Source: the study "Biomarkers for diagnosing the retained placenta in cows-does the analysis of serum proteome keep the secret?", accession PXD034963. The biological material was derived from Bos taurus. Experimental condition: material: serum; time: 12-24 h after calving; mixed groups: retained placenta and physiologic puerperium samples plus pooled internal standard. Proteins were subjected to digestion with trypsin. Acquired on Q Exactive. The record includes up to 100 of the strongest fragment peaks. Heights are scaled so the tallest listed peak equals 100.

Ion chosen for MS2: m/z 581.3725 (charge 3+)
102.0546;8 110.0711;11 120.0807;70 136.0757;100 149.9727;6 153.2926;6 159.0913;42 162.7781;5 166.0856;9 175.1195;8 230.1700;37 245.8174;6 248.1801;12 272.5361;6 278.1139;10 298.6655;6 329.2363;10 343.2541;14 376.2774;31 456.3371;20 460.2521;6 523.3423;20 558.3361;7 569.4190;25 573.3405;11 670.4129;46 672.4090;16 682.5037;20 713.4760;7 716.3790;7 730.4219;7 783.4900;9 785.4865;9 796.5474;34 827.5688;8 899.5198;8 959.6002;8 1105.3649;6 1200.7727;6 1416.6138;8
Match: [TMT6plex]-LILLNYIFFK[TMT6plex], 0.99
Mods: a TMT 6/10/11-plex tag on the N-terminus and a TMT 6/10/11-plex tag on K10
Chemical formula: C83[13C]8H142N14[15N]2O17
Calculated monoisotopic mass: 1741.0948 Da
Error: +0.5 ppm
Intensity explained: 65%
Cleavages seen: 9 of 9
Measured neutral mass: 1741.096 Da
Peptide ends: one end was not made by the enzyme
Order not shown by the fragments: none
Fragment assignments:
- 136.0757: imm Y
- 120.0807: imm F
- 670.4129: y3
- 230.1700: whole tag
- 796.5474: b5
- 376.2774: y1
- 569.4190: b3
- 456.3371: b2
- 682.5037: b4
- 523.3423: y2
- 343.2541: b1
- 278.1139: internal NY
- 783.4900: y4
- 959.6002: b6